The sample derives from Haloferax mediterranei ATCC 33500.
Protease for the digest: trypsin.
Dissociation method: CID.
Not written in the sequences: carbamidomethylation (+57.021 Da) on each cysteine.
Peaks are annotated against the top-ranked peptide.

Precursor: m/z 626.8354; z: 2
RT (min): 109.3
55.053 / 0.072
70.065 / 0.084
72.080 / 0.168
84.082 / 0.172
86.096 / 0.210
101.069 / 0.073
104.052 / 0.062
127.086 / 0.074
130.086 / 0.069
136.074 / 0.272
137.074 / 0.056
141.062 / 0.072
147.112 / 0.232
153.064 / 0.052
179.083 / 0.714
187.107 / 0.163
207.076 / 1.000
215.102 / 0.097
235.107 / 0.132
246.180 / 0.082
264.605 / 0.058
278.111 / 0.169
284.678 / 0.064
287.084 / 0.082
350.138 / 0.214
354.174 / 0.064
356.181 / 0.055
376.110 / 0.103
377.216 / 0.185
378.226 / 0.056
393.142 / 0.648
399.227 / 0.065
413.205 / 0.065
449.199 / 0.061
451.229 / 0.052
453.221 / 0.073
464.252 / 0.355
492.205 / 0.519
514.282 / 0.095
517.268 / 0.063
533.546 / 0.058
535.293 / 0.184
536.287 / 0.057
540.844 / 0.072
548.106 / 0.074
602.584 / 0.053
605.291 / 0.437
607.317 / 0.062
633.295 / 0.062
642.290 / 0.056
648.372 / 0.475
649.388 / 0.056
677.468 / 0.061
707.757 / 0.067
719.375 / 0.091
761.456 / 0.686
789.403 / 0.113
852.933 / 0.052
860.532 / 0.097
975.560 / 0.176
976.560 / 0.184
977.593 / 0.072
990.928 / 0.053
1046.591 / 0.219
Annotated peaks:
- y1 +K, 147.112
- y2 +V, 246.180
- y3 +M, 377.216
- y4 +S, 464.252
- y5 +A, 535.293
- y6 +L, 648.372
- y7 +I, 761.456
- y8 +V, 860.532
- y9 +D, 975.560
- y10 +A, 1046.591
- b1 +(carb)-Y, 207.076
- b2 +A, 278.111
- b3 +D, 393.142
- b4 +V, 492.205
- b5 +I, 605.291
- b7 +LA, 789.403
- y1-NH3, 130.086
- a1, 179.083
- int DV-CO, 187.107
- int DV, 215.102
- imm V, 72.080
- imm K-NH3, 84.082
- imm L/I, 86.096
- imm M, 104.052
- imm Y, 136.074
- y9 M+1, 976.560
Leading candidate: (carb)-YADVILASMVK
Confidence: good, 90%
PTMs: carbamylation on the N-terminus; Chemical formula: C56H93N13O17S; Explained intensity: 74%; Backbone bonds with an ion: 10 of 10; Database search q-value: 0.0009; Taxon: Haloferax mediterranei